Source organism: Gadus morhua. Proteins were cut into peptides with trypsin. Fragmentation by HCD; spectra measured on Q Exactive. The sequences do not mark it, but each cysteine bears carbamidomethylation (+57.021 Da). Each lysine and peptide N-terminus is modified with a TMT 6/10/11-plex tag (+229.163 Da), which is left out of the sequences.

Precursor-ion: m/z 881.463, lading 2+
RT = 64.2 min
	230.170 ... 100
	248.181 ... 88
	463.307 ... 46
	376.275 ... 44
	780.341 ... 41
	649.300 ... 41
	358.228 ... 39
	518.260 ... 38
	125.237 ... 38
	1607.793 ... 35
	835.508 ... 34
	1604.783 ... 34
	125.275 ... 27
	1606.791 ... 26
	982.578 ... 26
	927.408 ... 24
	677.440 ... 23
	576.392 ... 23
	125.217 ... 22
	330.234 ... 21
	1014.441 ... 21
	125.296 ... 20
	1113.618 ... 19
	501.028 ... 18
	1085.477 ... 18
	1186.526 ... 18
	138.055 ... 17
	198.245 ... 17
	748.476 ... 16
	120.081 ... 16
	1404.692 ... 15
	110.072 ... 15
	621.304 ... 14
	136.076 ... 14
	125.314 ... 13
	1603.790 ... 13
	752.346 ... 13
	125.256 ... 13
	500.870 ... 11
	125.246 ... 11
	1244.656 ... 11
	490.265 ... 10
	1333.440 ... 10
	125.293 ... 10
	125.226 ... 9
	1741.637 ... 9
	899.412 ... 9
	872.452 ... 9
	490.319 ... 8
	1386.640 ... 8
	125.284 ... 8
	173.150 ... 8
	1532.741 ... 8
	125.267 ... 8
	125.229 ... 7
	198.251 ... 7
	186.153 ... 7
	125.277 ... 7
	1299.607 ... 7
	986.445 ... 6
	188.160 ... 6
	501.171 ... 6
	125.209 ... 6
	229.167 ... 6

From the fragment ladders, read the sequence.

With m/z 881.463 and charge 2+, the precursor has a neutral mass of 1760.911 Da.

y series, read from the C-terminus, beginning at water plus a proton (19.018):
y1 376.275: +357.257 = K(+229.16)
y2 463.307: +87.032 = S
y3 576.392: +113.085 = L/I
y4 677.440: +101.048 = T
y5 748.476: +71.036 = A
y6 835.508: +87.032 = S
y7 982.578: +147.070 = F
y8 1113.618: +131.040 = M
y9 1244.656: +131.038 = M
y10 1404.692: +160.036 = C(+57.02)
What is left from the last y ion to MH+: 357.23 = Q with the terminal +229.16

b series, N-terminal residue first, counted from a proton (1.007):
b1 358.228: +357.221 = Q with the terminal +229.16
b2 518.260: +160.032 = C(+57.02)
b3 649.300: +131.040 = M
b4 780.341: +131.041 = M
b5 927.408: +147.067 = F
b6 1014.441: +87.033 = S
b7 1085.477: +71.036 = A
b8 1186.526: +101.049 = T
b9 1299.607: +113.081 = L/I
b10 1386.640: +87.033 = S
Beyond the last b ion, up to the whole peptide (MH+, less water): 357.27 = K(+229.16)

QCMMFSATLSK matches; calculated mass 1760.903 Da. The steps do not tell L from I, so the letters chosen there are not shown by the ladders.

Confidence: 99%
Peak labels: y1 = 376.28; y2 = 463.31; y3 = 576.39; y4 = 677.44; y5 = 748.48; y6 = 835.51; y7 = 982.58; y8 = 1113.62; y9 = 1244.66; y10 = 1404.69; b1 = 358.23; b2 = 518.26; b3 = 649.30; b4 = 780.34; b5 = 927.41; b6 = 1014.44; b7 = 1085.48; b8 = 1186.53; b9 = 1299.61; b10 = 1386.64; a1 = 330.23; a2 = 490.27; a3 = 621.30; a4 = 752.35; a5 = 899.41; a6 = 986.45; prec-H2O++ = 872.45; immonium F = 120.08; intact tag = 230.17